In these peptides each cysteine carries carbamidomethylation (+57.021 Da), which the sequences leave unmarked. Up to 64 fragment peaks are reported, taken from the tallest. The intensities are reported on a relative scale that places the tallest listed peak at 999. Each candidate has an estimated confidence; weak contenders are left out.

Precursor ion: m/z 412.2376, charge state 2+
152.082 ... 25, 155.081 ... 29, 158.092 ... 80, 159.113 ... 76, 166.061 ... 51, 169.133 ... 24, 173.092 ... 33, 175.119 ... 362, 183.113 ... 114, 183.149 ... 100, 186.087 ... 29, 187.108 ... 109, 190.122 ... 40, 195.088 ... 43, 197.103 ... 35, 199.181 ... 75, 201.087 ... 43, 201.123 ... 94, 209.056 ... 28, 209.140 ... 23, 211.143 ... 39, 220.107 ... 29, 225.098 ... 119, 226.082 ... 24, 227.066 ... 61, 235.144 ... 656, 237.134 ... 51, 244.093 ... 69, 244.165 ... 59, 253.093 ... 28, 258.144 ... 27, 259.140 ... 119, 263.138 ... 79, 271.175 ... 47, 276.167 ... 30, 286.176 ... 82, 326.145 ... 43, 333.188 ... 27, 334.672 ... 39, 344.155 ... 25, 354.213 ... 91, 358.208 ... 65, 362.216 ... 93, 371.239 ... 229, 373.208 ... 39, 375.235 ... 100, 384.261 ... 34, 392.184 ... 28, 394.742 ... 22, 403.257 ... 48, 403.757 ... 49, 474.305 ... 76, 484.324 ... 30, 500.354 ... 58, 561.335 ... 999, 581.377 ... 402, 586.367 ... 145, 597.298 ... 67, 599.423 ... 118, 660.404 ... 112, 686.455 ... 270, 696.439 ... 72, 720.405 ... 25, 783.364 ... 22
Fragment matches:
175.119  y1 +R
276.167  y2 +T
375.235  y3 +V
474.305  y4 +V
561.335  y5 +S
660.404  y6 +V
263.138  b2 +YV
158.092  y1-NH3
259.140  y2-NH3
358.208  y3-NH3
235.144  a2
159.113  internal VS-CO
183.113  internal VT-H2O
187.108  internal VS
201.123  internal VT
286.176  internal VSV
Hits: {"YVSVVTR": 0.99}
Precursor error: +0.8 ppm
Matched intensity: 50%
Bonds covered: 6 of 6
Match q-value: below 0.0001
Taxon: Ruegeria pomeroyi
Residues whose order the peaks leave open: none

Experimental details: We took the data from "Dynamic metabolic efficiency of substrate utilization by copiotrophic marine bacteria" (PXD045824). Organisms in this study: Alteromonas macleodii and Ruegeria pomeroyi DSS-3. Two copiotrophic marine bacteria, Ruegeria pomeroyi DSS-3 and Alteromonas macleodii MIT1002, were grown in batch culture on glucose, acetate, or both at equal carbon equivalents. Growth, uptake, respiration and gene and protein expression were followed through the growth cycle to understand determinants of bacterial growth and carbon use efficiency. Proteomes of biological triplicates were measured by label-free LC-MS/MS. Experimental condition: strain: DSS-3; material: cells; medium: glucose + acetate. The proteins were cleaved with trypsin. Mass spectrometer: Orbitrap Fusion.